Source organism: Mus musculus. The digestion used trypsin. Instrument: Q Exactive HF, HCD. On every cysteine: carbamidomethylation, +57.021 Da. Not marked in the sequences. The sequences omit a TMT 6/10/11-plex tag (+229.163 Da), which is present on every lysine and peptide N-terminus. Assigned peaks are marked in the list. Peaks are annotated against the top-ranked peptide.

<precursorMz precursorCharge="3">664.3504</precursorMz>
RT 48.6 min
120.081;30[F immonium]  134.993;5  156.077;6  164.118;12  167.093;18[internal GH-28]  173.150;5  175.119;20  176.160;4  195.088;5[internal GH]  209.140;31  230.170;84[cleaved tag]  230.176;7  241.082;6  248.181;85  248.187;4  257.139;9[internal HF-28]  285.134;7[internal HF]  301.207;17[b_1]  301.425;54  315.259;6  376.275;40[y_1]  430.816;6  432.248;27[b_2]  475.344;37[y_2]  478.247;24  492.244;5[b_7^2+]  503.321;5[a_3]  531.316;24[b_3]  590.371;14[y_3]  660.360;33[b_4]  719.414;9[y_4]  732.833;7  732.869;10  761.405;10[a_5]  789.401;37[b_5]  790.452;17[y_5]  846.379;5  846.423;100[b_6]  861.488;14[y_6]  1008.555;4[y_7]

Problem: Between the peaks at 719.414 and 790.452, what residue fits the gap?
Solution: The two peaks differ by 71.038; this matches alanine (A), residue mass 71.037.

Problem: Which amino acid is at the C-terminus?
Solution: Lysine (K)

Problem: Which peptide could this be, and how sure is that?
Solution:
  AMVEEGHFAAEDVK	99%

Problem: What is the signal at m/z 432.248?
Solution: m/z 432.248 is assigned as b_2, that is, the first 2 residues (AM), charge 1+.

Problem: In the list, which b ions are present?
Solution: b1, b2, b3, b4, b5, b6 and b7.

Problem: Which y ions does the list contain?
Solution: y1, y2, y3, y4, y5, y6 and y7.

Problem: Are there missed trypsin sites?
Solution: Zero.